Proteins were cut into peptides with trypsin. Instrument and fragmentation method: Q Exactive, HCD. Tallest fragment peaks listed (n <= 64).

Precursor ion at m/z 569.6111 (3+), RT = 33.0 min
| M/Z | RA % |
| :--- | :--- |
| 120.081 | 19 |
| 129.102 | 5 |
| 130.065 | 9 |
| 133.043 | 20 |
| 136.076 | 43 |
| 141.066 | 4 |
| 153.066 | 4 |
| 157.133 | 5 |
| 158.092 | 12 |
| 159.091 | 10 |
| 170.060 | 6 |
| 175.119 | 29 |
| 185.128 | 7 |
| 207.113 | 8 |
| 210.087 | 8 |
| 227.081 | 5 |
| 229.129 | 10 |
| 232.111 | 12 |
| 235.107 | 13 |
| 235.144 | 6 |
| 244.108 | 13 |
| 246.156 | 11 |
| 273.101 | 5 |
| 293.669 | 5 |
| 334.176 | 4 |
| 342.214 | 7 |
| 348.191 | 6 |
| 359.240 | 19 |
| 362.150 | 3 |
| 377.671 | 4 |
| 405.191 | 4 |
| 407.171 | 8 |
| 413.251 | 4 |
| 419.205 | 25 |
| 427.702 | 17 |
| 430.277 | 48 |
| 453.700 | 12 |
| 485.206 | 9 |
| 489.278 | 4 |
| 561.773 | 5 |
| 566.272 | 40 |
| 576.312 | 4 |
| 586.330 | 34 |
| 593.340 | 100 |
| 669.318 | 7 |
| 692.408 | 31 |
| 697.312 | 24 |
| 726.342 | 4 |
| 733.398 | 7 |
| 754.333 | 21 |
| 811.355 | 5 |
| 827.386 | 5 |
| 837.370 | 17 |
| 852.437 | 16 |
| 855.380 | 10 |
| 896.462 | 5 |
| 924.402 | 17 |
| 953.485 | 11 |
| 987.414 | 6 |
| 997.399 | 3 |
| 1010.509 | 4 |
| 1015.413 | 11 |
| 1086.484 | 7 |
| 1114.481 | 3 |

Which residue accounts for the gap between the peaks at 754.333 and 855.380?
Peak-to-peak difference 101.047; matches threonine (T), residue mass 101.048.

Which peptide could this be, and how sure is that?
RFDFMGTC[Carbamidomethyl]VYALAR
Certainty: almost certain, 99%
Runners-up: none

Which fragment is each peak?
immonium F	120.081
immonium C(cam)	133.043
immonium Y	136.076
internal AL-CO	157.133
y1-NH3	158.092
y1	175.119
internal AL	185.128
internal YA-CO	207.113
y2-NH3	229.129
internal YA	235.107
y2	246.156
internal VYA	334.176
y3-NH3	342.214
internal YAL	348.191
y3	359.240
b6^2	377.671
y4-NH3	413.251
b3	419.205
y4	430.277
b4	566.272
y5-NH3	576.312
y5	593.340
a5	669.318
y6	692.408
b5	697.312
a6	726.342
b6	754.333
a7	827.386
b7-H2O	837.370
y7	852.437
b7	855.380
y8	953.485
a8	987.414
b8-H2O	997.399
y9	1010.509
b8	1015.413
a9	1086.484
b9	1114.481

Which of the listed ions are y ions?
y1, y2, y3, y4, y5, y6, y7, y8 and y9.